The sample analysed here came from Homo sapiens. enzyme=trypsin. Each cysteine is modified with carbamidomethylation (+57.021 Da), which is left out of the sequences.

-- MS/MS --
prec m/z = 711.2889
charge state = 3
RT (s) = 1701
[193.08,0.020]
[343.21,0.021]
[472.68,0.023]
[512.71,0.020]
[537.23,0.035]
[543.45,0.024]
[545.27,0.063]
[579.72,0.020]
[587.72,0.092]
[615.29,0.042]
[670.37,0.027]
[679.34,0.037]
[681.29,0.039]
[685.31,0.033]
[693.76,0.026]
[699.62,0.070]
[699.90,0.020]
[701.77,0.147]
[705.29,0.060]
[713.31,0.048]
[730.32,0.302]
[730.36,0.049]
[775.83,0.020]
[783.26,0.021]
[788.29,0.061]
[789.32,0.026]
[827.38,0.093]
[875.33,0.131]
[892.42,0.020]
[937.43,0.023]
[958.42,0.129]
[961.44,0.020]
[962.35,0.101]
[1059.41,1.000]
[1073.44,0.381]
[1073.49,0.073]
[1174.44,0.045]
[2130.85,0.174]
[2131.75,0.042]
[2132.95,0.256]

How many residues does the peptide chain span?
Peptide length = 18 residues.

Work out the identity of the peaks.
y3 (343.21), y8-18^2+ (472.68), b9^2+ (537.23), y5 (545.27), y10^2+ (587.72), b5 (615.29), y12^2+ (701.77), p-18^3+ (705.29), b6-17 (713.31), b6 (730.32), y6 (788.29), b7 (827.38), y7 (875.33), b8 (958.42), y8 (962.35), y9 (1059.41), b9 (1073.44), y10 (1174.44)

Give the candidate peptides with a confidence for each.
KDEELDPMDPSSY(+79.97)SDAPR, 98%

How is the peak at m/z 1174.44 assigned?
You are looking at y10 at m/z 1174.44, which corresponds to the last 10 residues (DPSSYSDAPR), charge 1+.

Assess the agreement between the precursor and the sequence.
The calculated m/z is 711.2890, so the error is -0.2 ppm.